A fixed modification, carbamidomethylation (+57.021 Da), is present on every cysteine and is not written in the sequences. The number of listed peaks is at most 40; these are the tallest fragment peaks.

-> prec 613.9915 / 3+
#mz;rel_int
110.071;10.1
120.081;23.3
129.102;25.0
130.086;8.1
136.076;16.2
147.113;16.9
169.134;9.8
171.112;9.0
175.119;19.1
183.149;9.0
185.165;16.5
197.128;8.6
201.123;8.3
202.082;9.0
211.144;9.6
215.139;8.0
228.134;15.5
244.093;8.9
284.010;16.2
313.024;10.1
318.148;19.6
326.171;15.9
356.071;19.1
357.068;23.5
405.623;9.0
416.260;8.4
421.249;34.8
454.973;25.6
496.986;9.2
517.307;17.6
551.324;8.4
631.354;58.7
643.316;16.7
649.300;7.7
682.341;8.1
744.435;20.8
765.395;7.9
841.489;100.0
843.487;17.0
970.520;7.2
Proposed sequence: VAM(ox)PVELNEPLNTLQR
Conf.: 99%
Alternative assignments: none found
PTMs: oxidation on M3 | Formula: C79H134N22O26S | Matched intensity: 59% | Backbone bonds with an ion: 10 of 15 | Protein match: Oxysterol-binding protein-related protein 3 (OSBPL3, Q9H4L5) | Position in protein: 543-558 | Protein's organism: Homo sapiens
Fragment annotation:
169.13  int(PV-CO)
171.11  b2
175.12  y1
183.15  int(PL-CO)
197.13  int(PV)
211.14  int(PL)
215.14  int(TL)
228.13  int(LN)
244.09  int(NE)
318.15  b3
326.17  int(PVE)
416.26  y3
421.25  y7++
517.31  y4
631.35  y5
643.32  b6
682.34  int(PVELNE)
744.44  y6
841.49  y7
970.52  y8

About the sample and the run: The specimen is from Homo sapiens. The protease here was trypsin. Fragmentation method: HCD.